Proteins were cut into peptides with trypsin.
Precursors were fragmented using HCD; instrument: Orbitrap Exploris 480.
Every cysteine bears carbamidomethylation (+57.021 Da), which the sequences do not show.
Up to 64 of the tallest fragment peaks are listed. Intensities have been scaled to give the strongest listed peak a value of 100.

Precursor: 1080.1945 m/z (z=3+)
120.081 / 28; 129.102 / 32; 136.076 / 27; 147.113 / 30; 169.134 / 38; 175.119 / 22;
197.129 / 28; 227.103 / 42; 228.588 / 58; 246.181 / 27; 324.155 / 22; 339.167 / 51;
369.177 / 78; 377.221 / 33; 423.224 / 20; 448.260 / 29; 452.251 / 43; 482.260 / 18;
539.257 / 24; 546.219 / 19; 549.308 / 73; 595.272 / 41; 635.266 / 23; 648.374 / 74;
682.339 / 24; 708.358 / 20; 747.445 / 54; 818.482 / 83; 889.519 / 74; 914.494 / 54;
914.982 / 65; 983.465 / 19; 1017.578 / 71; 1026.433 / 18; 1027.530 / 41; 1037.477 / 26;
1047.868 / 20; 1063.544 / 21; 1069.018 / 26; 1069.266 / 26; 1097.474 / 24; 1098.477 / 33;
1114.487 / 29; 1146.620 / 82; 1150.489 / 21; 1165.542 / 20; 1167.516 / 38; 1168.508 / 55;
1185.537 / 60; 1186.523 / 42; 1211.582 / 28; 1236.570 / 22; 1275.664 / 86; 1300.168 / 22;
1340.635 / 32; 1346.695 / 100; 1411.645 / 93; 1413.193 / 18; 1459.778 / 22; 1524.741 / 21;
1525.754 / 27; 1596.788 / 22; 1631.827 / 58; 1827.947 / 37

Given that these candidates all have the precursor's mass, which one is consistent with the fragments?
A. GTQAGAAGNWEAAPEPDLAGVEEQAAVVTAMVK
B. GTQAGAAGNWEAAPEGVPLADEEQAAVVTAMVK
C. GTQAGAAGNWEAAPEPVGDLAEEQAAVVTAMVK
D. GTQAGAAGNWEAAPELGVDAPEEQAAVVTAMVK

GTQAGAAGNWEAAPEPVGDLAEEQAAVVTAMVK, candidate C. b and y ions matched: 18 for A, 18 for B, 20 for C and 18 for D.

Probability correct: 99%
Marked peaks: 147.113 y1, 246.181 y2, 377.221 y3, 448.260 y4, 549.308 y5, 648.374 y6, 747.445 y7, 818.482 y8, 889.519 y9, 1017.578 y10, 1146.620 y11, 1275.664 y12, 1346.695 y13, 1459.778 y14, 1631.827 y16, 1827.947 y18, 1027.530 y20^2+, 1114.487 b12, 1185.537 b13, 1411.645 b15, 129.102 y1-H2O, 539.257 b7-H2O, 1026.433 b11-NH3, 1097.474 b12-NH3, 1167.516 b13-H2O, 1168.508 b13-NH3, 169.134 internal PV-CO, 197.129 internal PV, 227.103 internal PE, 324.155 internal PEP, 369.177 internal EAAP, 423.224 internal PEPV, 482.260 internal PVGDL, 595.272 internal PEPVGD, 1098.477 b12-NH3 isotope
Likely also present: TAFDEAIAELDTLNEESYK/2 at m/z 1080.01, with 635.266 b6, 983.465 y8, 1211.582 y10, 1524.741 y13